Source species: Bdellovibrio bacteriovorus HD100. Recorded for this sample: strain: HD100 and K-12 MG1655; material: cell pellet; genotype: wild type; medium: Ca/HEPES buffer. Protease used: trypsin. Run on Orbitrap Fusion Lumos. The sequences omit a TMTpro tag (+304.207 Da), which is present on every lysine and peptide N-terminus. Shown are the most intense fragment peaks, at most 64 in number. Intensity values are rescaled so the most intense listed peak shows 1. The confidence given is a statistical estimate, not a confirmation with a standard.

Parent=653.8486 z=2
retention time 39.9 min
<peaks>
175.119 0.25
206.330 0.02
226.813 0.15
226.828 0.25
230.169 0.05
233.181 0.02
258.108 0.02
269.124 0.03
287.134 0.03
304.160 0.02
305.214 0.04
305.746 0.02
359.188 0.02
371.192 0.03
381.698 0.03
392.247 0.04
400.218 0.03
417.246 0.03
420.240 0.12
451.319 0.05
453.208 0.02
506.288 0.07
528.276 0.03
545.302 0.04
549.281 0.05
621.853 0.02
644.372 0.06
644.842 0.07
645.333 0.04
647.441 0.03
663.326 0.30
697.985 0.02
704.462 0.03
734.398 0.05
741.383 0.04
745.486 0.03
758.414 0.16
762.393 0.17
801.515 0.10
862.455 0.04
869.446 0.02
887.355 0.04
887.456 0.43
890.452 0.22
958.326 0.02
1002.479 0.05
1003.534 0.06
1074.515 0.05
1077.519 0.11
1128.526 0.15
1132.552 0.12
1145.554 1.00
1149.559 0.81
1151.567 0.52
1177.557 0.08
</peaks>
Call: DENVQLER
How sure: confident
Other candidates: none close
PTMs: only the fixed ones
Error: -1.7 ppm
Share of listed intensity explained: 38%
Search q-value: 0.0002
Protein match: ABC-type Dipeptide transport protein, periplasmic (dppA, Q6MQU9)
Residues: 237-244
Protein's organism: Bdellovibrio bacteriovorus
Measured neutral mass: 1305.683 Da
Peak annotations: y1 (175.12); y2 (304.16); y3 (417.25); y4 (545.30); y5 (644.37); y6 (758.41); y7 (887.46); b1 (420.24); b2 (549.28); b3 (663.33); b4 (762.39); b5 (890.45); b6 (1003.53); y2-NH3 (287.13); y3-NH3 (400.22); y4-NH3 (528.28); y6-NH3 (741.38); y7-H2O (869.45); a1 (392.25); a4 (734.40); a5 (862.46); parent-H2O^2+ (644.84); parent-NH3^2+ (645.33); int(QLE) (371.19); whole tag (305.21)